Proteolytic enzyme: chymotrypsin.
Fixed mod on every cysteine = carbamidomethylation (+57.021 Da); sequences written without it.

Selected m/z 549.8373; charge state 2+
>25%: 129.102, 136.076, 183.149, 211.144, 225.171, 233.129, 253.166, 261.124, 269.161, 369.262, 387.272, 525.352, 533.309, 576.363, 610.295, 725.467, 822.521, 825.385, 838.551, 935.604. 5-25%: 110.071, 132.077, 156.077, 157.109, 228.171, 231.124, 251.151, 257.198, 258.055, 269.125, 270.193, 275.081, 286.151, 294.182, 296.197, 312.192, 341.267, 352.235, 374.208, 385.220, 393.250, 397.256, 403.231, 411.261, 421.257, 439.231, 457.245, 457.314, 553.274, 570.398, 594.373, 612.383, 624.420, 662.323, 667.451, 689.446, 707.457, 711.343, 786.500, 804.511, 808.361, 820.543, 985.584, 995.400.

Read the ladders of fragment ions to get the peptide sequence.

A neutral mass of 1097.660 Da follows from the precursor at m/z 549.8373 with charge 2+.

The y series goes from the C-terminus, and its starting value is water plus a proton (19.018):
y2 269.161: +250.143 = a mass that would fit H + L/I
y3 397.256: +128.095 = K
y4 525.352: +128.096 = K
y5 624.420: +99.068 = V
y6 725.467: +101.047 = T
y7 838.551: +113.084 = L/I
y8 935.604: +97.053 = P
From the last y ion to the whole peptide (MH+): 163.06 = Y

The b series is read from the N-terminus and starts from a proton (1.007):
b2 261.124: +260.117 = a mass that would fit L/I + M(+15.99), or P + Y
b3 374.208: +113.084 = L/I

These singly charged ions give only part of the sequence: YPLTVKK<gap 250.143>. Any L could be I.

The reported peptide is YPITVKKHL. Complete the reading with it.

250.143: HL, 250.143 by calculation
Total: 1097.660 Da calculated, 1097.660 Da from the precursor.

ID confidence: secure
Fragment assignments: 269.16 (y2); 397.26 (y3); 525.35 (y4); 624.42 (y5); 725.47 (y6); 838.55 (y7); 935.60 (y8); 261.12 (b2); 374.21 (b3); 251.15 (y2-18); 707.46 (y6-18); 820.54 (y7-18); 457.25 (b4-18); 233.13 (a2); 294.18 (int. PIT-18); 312.19 (int. PIT); 411.26 (int. PITV); 457.31 (int. TVKK); 667.45 (int. PITVKK); 110.07 (H immonium); 136.08 (Y immonium)